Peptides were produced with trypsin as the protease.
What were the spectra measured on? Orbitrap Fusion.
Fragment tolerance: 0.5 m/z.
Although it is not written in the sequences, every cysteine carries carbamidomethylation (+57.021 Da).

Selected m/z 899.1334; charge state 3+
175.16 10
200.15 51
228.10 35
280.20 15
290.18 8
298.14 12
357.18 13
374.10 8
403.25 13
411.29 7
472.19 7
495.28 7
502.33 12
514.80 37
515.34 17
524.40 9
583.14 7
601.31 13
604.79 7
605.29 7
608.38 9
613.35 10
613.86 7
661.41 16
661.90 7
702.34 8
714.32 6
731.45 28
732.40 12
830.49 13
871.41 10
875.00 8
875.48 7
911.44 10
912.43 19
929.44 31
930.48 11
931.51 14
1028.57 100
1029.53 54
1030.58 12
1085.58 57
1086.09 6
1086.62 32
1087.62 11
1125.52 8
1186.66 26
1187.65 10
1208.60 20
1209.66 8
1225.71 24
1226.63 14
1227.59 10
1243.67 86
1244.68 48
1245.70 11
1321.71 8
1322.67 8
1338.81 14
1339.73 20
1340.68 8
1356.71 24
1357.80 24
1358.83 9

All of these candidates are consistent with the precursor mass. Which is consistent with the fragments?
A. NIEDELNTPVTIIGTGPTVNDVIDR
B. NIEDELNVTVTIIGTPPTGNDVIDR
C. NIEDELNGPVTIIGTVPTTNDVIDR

Answer: A

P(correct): 0.99
Peak assignments:
175.16	y1
290.18	y2
403.25	y3
502.33	y4
731.45	y6
830.49	y7
931.51	y8
1028.57	y9
514.80	y9++
1085.58	y10
1186.66	y11
1243.67	y12
1356.71	y13
228.10	b2
357.18	b3
472.19	b4
601.31	b5
714.32	b6
929.44	b8
1125.52	b10
1339.73	b12
613.35	y12-H2O++
875.00	y17-H2O++
911.44	b8-H2O
912.43	b8-NH3
1208.60	b11-H2O
1321.71	b12-H2O
1322.67	b12-NH3
661.41	b12-H2O++
200.15	a2
1225.71	y23-H2O++ or y12-H2O
732.40	y6 13C
930.48	b8 13C
1029.53	y9 13C
1187.65	y11 13C
1244.68	y12 13C
1340.68	b12 13C
1357.80	y13 13C